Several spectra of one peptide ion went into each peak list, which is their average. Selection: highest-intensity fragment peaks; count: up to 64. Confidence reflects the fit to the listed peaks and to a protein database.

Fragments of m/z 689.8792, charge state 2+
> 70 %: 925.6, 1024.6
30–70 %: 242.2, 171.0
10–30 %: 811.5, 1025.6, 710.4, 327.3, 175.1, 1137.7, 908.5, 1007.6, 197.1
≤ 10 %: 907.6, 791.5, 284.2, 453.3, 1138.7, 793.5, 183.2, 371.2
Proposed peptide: VAALVNTSVAFMR
Probability correct: 99%
Molecular formula: C61H103N17O17S
Intensity explained: 93%
Bonds covered: 8 of 12
Order taken from the database: V1-A2, S8-A10, F11-M12
Annotated peaks: 175.1 -> y1, 453.3 -> y3, 710.4 -> y6, 811.5 -> y7, 925.6 -> y8, 1024.6 -> y9, 1137.7 -> y10, 171.0 -> b2, 242.2 -> b3, 793.5 -> y7-H2O, 907.6 -> y8-H2O, 1007.6 -> y9-NH3, 327.3 -> a4, 908.5 -> b10-H2O or y8-NH3, 1025.6 -> y9 isotope, 1138.7 -> y10 isotope

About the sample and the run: The sample material stems from Zea mays. Tandem mass spectra were obtained by HCD. Fragment tolerance: 0.5 m/z.